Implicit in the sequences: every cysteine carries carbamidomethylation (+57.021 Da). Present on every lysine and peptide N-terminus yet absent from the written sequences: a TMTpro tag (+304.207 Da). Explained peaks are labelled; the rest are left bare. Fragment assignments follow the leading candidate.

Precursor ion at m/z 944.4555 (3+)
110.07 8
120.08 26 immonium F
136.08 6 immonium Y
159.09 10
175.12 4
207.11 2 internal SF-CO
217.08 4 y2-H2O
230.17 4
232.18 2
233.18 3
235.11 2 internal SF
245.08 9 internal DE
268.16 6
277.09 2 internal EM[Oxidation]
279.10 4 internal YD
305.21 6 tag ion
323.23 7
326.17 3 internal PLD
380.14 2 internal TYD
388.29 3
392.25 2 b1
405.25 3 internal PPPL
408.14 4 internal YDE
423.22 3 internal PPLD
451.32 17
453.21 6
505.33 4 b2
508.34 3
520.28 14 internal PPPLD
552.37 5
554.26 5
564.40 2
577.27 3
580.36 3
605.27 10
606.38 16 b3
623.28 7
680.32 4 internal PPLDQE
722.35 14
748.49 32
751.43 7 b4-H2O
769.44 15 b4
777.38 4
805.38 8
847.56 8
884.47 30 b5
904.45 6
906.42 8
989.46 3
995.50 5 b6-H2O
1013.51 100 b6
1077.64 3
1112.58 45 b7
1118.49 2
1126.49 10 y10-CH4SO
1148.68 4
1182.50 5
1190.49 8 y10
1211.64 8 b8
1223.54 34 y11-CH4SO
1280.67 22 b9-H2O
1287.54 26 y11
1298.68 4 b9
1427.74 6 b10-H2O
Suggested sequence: SLTYDEVVSFVPPPLDQEEM[Oxidation]ES
Match probability: 99%
PTMs: oxidation on M20
Monoisotopic mass: 2830.3431 Da
Share of listed intensity explained: 68%

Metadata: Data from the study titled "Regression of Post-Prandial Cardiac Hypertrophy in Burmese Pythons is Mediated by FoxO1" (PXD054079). Biological source: Python bivittatus. Sample details: material: heart ventricle tissue; mixed: pooled feeding timepoints (TMT multiplex). Digestion protease: trypsin. The instrument was Q Exactive HF-X. Fragments with a clear isotope pattern were recalculated as singly charged ions.